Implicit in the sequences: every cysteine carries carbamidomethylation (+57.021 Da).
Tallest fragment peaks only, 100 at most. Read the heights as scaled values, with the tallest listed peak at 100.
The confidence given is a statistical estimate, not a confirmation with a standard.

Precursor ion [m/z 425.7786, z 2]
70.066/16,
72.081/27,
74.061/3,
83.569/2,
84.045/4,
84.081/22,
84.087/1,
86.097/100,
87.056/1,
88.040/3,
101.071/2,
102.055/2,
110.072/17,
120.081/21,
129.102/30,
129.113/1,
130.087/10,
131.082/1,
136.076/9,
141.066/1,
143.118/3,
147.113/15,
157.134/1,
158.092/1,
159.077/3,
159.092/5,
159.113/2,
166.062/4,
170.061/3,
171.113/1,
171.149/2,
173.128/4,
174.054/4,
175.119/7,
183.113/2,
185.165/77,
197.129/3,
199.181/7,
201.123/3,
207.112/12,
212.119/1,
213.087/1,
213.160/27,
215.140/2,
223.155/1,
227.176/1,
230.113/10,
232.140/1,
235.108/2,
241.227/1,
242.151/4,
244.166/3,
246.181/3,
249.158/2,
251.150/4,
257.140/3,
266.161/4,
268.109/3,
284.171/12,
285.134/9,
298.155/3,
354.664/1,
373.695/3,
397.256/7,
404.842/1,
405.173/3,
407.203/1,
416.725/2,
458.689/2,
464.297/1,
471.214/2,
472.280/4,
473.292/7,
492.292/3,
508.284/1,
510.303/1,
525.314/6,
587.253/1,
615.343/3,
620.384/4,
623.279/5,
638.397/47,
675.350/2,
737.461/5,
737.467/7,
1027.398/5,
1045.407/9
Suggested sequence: LVLQLHK
Probability: 99%
Mass error: -1.1 ppm
Explained intensity: 64%
Bond coverage: 6 of 6
Measured neutral mass: 849.543 Da
Order not fixed by the main ion series: none
Assignments: 147.113 is y1, 284.171 is y2, 397.256 is y3, 525.314 is y4, 638.397 is y5, 737.467 is y6, 213.160 is b2, 129.102 is y1-H2O, 130.087 is y1-NH3, 266.161 is y2-H2O, 508.284 is y4-NH3, 185.165 is a2, 223.155 is int(LH-CO), 242.151 is int(LQ), 251.150 is int(LH), 492.292 is int(LQLH), 72.081 is imm. V, 84.045 is imm. Q-NH3, 84.081 is imm. K-NH3, 86.097 is imm. L/I, 101.071 is imm. Q, 110.072 is imm. H

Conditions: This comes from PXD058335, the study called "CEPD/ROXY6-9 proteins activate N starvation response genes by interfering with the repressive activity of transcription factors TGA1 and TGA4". organism=Arabidopsis thaliana. The sample: strain: Col-0; material: root; treatment: biotin 150 µM, 1 h; extract: streptavidin pull-down of biotinylated proteins. The protein sample was treated with trypsin for digestion. MS used: Q Exactive HF. The software merged each recognised isotope cluster into one peak at charge 1.